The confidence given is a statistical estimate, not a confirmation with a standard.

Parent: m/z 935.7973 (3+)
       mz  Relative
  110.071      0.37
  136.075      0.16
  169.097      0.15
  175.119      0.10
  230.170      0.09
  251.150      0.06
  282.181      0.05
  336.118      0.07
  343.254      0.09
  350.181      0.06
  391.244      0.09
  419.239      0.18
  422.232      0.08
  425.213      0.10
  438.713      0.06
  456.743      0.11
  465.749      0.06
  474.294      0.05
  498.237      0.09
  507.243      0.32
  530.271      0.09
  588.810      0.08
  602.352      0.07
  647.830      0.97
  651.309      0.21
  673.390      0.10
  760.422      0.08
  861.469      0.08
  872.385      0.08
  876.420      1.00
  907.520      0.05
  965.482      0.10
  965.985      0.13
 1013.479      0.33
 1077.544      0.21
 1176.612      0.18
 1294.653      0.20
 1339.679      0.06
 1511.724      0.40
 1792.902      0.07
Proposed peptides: {"[TMT6plex]-IMQASTSEVYGDPAIHPQPESYR": 0.99}
PTMs: a TMT 6/10/11-plex tag on the N-terminus
Molecular formula: C120[13C]4H190N31[15N]O40S
Calculated mass: 2804.3642 Da
From protein: UDP-glucuronate decarboxylase (DQK91_06120, A0A6P1ZI53)
Location: 113-135
Organism: Oceanidesulfovibrio marinus
Neutral mass: 2804.370 Da
Residues the ladder does not order: S7-E8, G11-D12, P13-I15, P17-Q18, P19-E20, S21-Y22
Fragment ions: 175.119 y1, 425.213 y3, 651.309 y5, 876.420 y7, 438.713 y7 2+, 1013.479 y8, 507.243 y8 2+, 1294.653 y11, 647.830 y11 2+, 343.254 b1, 474.294 b2, 602.352 b3, 673.390 b4, 760.422 b5, 861.469 b6, 1077.544 b8, 1176.612 b9, 1339.679 b10, 1511.724 b12, 1792.902 b15, 965.482 b16 2+, 498.237 y8-H2O 2+, 169.097 internal-PA, 251.150 internal-IH, 282.181 internal-PAI, 336.118 internal-YGD, 419.239 internal-PAIH, 110.071 imm(H), 136.075 imm(Y), 230.170 cleaved tag, 965.985 b16 2+ isotope

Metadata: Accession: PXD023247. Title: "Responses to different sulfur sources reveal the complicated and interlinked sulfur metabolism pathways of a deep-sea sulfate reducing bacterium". The sample was prepared from Oceanidesulfovibrio marinus. Proteolytic enzyme: trypsin. The peptide ions were fragmented by HCD; the mass spectrometer was Q Exactive Plus.